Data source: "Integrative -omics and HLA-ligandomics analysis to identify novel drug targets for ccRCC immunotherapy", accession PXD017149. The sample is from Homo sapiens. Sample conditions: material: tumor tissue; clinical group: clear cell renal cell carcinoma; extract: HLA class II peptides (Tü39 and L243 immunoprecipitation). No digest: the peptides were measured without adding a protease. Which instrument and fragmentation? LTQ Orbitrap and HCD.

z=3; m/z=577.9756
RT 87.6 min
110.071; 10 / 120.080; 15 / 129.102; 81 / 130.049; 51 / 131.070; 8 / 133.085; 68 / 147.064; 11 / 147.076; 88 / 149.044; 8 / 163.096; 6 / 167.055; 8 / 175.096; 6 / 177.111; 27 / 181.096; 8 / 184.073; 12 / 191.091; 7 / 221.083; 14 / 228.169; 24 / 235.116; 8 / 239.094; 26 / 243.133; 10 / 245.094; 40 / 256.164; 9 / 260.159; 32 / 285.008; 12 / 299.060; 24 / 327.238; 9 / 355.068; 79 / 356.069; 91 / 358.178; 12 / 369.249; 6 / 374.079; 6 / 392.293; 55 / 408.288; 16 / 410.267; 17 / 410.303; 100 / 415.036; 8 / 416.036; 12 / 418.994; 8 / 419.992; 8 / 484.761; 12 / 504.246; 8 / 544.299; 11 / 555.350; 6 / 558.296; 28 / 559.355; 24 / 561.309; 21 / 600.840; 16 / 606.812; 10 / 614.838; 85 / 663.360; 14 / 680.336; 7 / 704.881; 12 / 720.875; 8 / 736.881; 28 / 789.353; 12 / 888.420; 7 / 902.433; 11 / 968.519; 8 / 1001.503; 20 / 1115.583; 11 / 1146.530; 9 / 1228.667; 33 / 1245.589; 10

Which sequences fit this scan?
1. VKVLDFEHFLPM(+15.99)LQ	near certain, 99%

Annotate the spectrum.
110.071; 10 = H immonium / 120.080; 15 = F immonium / 129.102; 81 = unknown / 130.049; 51 = y1-NH3 / 131.070; 8 = unknown / 133.085; 68 = unknown / 147.064; 11 = unknown / 147.076; 88 = y1 / 149.044; 8 = unknown / 163.096; 6 = unknown / 167.055; 8 = unknown / 175.096; 6 = unknown / 177.111; 27 = unknown / 181.096; 8 = unknown / 184.073; 12 = unknown / 191.091; 7 = unknown / 221.083; 14 = unknown / 228.169; 24 = b2 / 235.116; 8 = unknown / 239.094; 26 = unknown / 243.133; 10 = y2-NH3 / 245.094; 40 = unknown / 256.164; 9 = unknown / 260.159; 32 = y2 / 285.008; 12 = unknown / 299.060; 24 = unknown / 327.238; 9 = b3 / 355.068; 79 = unknown / 356.069; 91 = unknown / 358.178; 12 = internal-LPM(+15.99) / 369.249; 6 = unknown / 374.079; 6 = unknown / 392.293; 55 = unknown / 408.288; 16 = unknown / 410.267; 17 = unknown / 410.303; 100 = unknown / 415.036; 8 = unknown / 416.036; 12 = unknown / 418.994; 8 = unknown / 419.992; 8 = unknown / 484.761; 12 = b8++ / 504.246; 8 = y4 / 544.299; 11 = unknown / 555.350; 6 = b5 / 558.296; 28 = b9++ / 559.355; 24 = unknown / 561.309; 21 = unknown / 600.840; 16 = unknown / 606.812; 10 = unknown / 614.838; 85 = b10++ / 663.360; 14 = b11++ / 680.336; 7 = unknown / 704.881; 12 = unknown / 720.875; 8 = unknown / 736.881; 28 = b12++ / 789.353; 12 = unknown / 888.420; 7 = unknown / 902.433; 11 = unknown / 968.519; 8 = b8 / 1001.503; 20 = unknown / 1115.583; 11 = b9 / 1146.530; 9 = unknown / 1228.667; 33 = b10 / 1245.589; 10 = unknown

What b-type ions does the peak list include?
b2, b3, b5, b8, b9, b10, b11 and b12.

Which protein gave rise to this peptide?
Myosin light polypeptide 6 (MYL6, P60660), residues 62 to 75.

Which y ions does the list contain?
y1, y2 and y4.